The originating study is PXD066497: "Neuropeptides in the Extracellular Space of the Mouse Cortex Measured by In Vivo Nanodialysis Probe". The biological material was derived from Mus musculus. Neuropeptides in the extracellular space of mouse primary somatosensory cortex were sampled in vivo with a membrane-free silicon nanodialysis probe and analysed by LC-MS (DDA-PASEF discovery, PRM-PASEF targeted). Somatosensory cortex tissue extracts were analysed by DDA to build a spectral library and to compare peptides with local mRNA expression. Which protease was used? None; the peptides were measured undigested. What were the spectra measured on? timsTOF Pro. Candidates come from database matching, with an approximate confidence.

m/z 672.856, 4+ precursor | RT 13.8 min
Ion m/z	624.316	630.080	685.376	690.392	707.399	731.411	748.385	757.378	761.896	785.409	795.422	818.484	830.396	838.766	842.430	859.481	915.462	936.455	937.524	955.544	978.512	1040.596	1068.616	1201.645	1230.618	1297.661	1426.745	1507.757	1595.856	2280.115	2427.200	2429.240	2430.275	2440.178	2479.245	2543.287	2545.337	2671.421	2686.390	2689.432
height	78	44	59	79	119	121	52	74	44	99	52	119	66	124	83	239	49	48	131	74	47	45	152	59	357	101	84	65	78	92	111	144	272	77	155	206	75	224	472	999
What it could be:
- ALRFTTKHLNDESTSKQIRAMLQ [probable, 90%]
Calculated monoisotopic mass: 2687.4177 Da | Backbone bonds with an ion: 9 of 22 | Neutral mass: 2687.395 Da | Order not shown by the fragments: A1-T6, N10-E12, T14-K16, I18-M21, L22-Q23
Peak assignments: 624.32: y16 3+, 690.39: b6, 731.41: y6, 748.39: b13-H2O 2+, 757.38: b13 2+, 818.48: b7, 842.43: b15-H2O 2+, 859.48: y7, 915.46: b16 2+, 937.52: b8-H2O, 955.54: b8, 1068.62: b9, 1426.75: b12, 2429.24: b21